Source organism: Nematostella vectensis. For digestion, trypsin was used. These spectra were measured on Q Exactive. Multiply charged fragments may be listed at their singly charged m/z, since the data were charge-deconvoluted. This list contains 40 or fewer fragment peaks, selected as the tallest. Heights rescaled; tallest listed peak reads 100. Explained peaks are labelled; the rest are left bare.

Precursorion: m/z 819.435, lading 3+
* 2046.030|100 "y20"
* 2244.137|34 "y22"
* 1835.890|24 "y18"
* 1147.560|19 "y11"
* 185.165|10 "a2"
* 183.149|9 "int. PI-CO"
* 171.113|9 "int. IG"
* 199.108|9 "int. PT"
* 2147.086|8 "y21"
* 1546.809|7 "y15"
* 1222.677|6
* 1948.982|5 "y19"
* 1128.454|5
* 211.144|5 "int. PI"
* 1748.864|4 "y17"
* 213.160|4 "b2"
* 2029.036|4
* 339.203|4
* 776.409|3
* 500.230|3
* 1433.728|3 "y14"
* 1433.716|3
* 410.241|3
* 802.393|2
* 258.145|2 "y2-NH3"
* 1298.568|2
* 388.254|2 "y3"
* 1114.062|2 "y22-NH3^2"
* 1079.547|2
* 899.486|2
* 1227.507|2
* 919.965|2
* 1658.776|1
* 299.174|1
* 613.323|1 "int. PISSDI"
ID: IVPTPISSDIGTKPSSSSNAEIQK 90%
Cleavages seen: 10 of 23
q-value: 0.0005
Protein's organism: Nematostella vectensis
Precursor neutral mass: 2455.283 Da
Order not shown by the fragments: I1-V2, S8-D9, G11-K13, P14-E21, I22-K24